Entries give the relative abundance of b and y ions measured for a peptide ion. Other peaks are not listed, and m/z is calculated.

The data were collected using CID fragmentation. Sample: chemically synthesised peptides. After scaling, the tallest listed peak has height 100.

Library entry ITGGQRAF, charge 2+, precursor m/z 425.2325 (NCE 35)
166.086 9 y1
215.139 34 b2
237.123 1 y2
318.167 2 y6^2+
329.182 2 b4
342.693 9 b7^2+
368.690 8 y7^2+
393.224 4 y3
457.241 1 b5
521.283 3 y4
578.305 4 y5
613.342 2 b6
635.326 100 y6
684.379 9 b7
736.374 17 y7

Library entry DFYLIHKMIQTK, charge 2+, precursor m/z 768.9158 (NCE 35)
248.160 6 y2
263.103 12 b2
376.219 7 y3
426.166 50 b3
443.252 7 y7^2+
459.248 1 b7^2+
489.303 11 y4
499.794 6 y8^2+
539.250 35 b4
556.336 14 y9^2+
620.344 30 y5
637.868 32 y10^2+
645.339 3 b10^2+
652.334 10 b5
695.863 8 b11^2+
711.402 60 y11^2+
748.439 39 y6
789.393 17 b6
885.497 100 y7
917.488 15 b7
998.582 47 y8
1048.528 11 b8
1111.666 15 y9
1161.613 21 b9
1274.729 3 y10
1289.671 15 b10
1390.719 3 b11

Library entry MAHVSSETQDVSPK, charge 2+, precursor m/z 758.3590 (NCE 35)
244.166 5 y2
331.198 12 y3
340.144 25 b3
430.266 10 y4
439.212 22 b4
526.244 10 b5
545.293 4 y5
613.276 4 b6
657.320 88 y12^2+
673.352 5 y6
685.306 1 b13^2+
692.839 6 y13^2+
742.319 7 b7
774.399 13 y7
843.367 5 b8
903.442 10 y8
971.425 4 b9
990.474 22 y9
1077.506 100 y10
1086.452 15 b10
1176.574 30 y11
1185.521 23 b11
1272.552 10 b12
1313.633 2 y12

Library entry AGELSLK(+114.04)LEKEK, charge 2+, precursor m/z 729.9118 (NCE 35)
258.108 36 b3
276.155 17 y2
371.193 12 b4
404.250 33 y3
444.761 5 y6^2+
458.225 10 b5
501.303 6 y7^2+
528.290 5 b9^2+
533.293 28 y4
544.819 36 y8^2+
571.309 9 b6
592.338 14 b10^2+
601.361 100 y9^2+
646.377 56 y5
656.859 36 b11^2+
665.882 36 y10^2+
694.393 34 y11^2+
813.446 38 b7
888.515 75 y6
926.531 25 b8
1001.599 54 y7
1055.573 51 b9
1088.631 85 y8
1183.668 23 b10
1201.715 11 y9
1312.711 34 b11
1330.758 12 y10

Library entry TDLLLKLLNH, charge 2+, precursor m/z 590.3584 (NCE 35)
217.082 11 b2
270.120 18 y2
312.695 2 y5^2+
330.166 45 b3
369.237 5 y6^2+
383.204 9 y3
425.779 14 y7^2+
443.250 31 b4
482.321 100 y8^2+
496.288 31 y4
512.824 2 b9^2+
539.835 9 y9^2+
556.334 26 b5
624.383 52 y5
684.429 5 b6
737.467 55 y6
797.513 15 b7
850.551 26 y7
910.597 25 b8
963.635 6 y8
1024.640 18 b9

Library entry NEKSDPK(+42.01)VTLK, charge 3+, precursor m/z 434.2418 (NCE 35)
147.113 2 y1
244.093 3 b2
260.197 2 y2
287.627 5 b5^2+
336.153 1 b6^2+
361.245 7 y3
364.239 100 y6^2+
421.206 11 b7^2+
460.313 16 y4
465.269 1 y8^2+
470.740 5 b8^2+
521.264 2 b9^2+
529.316 14 y9^2+
574.247 31 b5
577.806 1 b10^2+
593.838 9 y10^2+
671.299 2 b6
727.471 5 y6
841.405 1 b7

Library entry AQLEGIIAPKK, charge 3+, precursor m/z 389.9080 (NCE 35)
147.113 1 y1
200.103 19 b2
222.152 2 y4^2+
278.694 6 y5^2+
313.187 3 b3
335.237 1 y6^2+
372.261 9 y3
428.269 10 y8^2+
443.298 8 y4
484.811 100 y9^2+
499.251 3 b5
548.840 3 y10^2+
556.382 6 y5
612.335 4 b6
726.487 4 y7

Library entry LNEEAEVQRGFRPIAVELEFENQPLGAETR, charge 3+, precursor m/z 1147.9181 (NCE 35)
405.209 1 y3
476.246 3 y4
486.219 1 b4
533.268 7 y5
557.257 1 b5
563.778 2 b10^2+
631.312 1 y11^2+
637.312 1 b11^2+
646.352 2 y6
686.299 3 b6
715.363 32 b12^2+
743.405 38 y7
763.889 2 b13^2+
785.368 2 b7
816.897 2 y14^2+
820.431 4 b14^2+
855.950 8 b15^2+
871.463 11 y8
905.484 8 b16^2+
913.426 8 b8
958.492 1 y17^2+
970.005 72 b17^2+
985.506 40 y9
1007.018 2 y18^2+
1026.547 8 b18^2+
1069.527 16 b9
1085.069 8 y19^2+
1091.069 62 b19^2+
1114.549 19 y10
1126.549 16 b10
1158.603 3 y20^2+
1164.603 12 b20^2+
1187.114 32 y21^2+
1229.124 44 b21^2+
1261.617 39 y11
1265.164 2 y22^2+
1273.617 7 b11
1286.146 22 b22^2+
1329.193 3 y23^2+
1350.175 40 b23^2+
1378.728 1 y24^2+
1390.660 13 y12
1398.701 4 b24^2+
1429.718 1 b12
1443.249 3 y25^2+
1455.243 7 b25^2+
1478.767 2 y26^2+
1483.754 11 b26^2+
1503.744 36 y13
1519.273 7 b27^2+
1526.771 3 b13
1583.794 100 b28^2+
1607.810 1 y28^2+
1632.786 10 y14
1634.318 11 b29^2+
1639.855 2 b14
1731.855 4 y15
1802.892 5 y16
1939.003 1 b17

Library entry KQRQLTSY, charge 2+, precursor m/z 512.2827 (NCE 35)
182.081 20 y1
257.161 2 b2
269.113 36 y2
271.164 1 b4^2+
327.706 9 b5^2+
370.161 12 y3
378.230 60 b6^2+
413.262 72 b3
421.746 100 b7^2+
448.235 3 y7^2+
483.245 1 y4
541.320 9 b4
611.304 4 y5
654.405 42 b5
755.452 12 b6
767.405 30 y6
842.484 4 b7
895.463 71 y7

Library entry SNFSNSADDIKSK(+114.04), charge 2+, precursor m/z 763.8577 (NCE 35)
261.156 2 y1
348.188 8 y2
349.151 22 b3
436.183 12 b4
476.283 66 y3
489.249 5 y8^2+
546.270 4 y9^2+
550.226 7 b5
589.367 49 y4
590.267 8 b11^2+
637.258 13 b6
663.320 100 y11^2+
704.394 43 y5
708.295 10 b7
720.342 7 y12^2+
819.421 66 y6
823.322 13 b8
890.458 63 y7
938.349 17 b9
977.490 66 y8
1051.433 15 b10
1091.533 47 y9
1178.565 60 y10
1179.528 24 b11
1266.560 3 b12
1325.633 9 y11

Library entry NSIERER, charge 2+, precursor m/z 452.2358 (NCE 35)
175.119 11 y1
202.082 6 b2
304.162 4 y2
315.166 4 b3
351.698 4 y5^2+
395.214 7 y6^2+
444.209 100 b4
460.263 5 y3
589.305 3 y4
600.310 2 b5
702.389 3 y5
729.353 16 b6